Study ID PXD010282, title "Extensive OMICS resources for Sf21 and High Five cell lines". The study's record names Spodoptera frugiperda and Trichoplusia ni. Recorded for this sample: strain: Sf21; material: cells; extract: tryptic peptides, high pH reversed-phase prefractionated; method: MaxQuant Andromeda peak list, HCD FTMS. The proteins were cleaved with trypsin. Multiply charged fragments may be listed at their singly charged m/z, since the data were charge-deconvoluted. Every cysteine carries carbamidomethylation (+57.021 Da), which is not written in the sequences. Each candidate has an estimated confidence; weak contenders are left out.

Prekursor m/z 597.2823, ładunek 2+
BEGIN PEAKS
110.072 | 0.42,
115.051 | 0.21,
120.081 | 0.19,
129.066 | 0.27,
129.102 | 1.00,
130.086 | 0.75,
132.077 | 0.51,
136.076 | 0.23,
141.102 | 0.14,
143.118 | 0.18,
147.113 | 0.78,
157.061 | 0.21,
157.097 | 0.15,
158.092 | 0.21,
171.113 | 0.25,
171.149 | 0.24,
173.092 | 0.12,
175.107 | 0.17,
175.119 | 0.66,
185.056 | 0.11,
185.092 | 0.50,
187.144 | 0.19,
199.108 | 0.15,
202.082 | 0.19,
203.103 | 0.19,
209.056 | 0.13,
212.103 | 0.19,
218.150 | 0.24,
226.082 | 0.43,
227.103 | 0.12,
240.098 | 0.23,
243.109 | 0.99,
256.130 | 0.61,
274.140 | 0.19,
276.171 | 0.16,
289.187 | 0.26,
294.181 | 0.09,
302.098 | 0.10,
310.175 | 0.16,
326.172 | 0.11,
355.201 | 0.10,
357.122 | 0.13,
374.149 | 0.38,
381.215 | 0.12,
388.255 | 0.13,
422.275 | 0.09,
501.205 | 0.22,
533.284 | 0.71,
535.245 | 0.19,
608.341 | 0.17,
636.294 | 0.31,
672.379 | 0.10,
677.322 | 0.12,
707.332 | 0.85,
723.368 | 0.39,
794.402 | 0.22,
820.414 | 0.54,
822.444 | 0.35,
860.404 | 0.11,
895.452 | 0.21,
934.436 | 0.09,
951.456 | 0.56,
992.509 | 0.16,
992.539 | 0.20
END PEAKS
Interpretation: NQMIATASSDR [99%]
Modified residues: none
Theoretical neutral mass: 1192.5506 Da
Error: -0.5 ppm
Backbone bonds with an ion: 6 of 10
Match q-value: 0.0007
Peaks accounted for:
175.119	y1+
535.245	y5+
636.294	y6+
707.332	y7+
820.414	y8+
951.456	y9+
243.109	b2+
374.149	b3+
158.092	y1-NH3+
934.436	y9-NH3+
226.082	b2-NH3+
357.122	b3-NH3+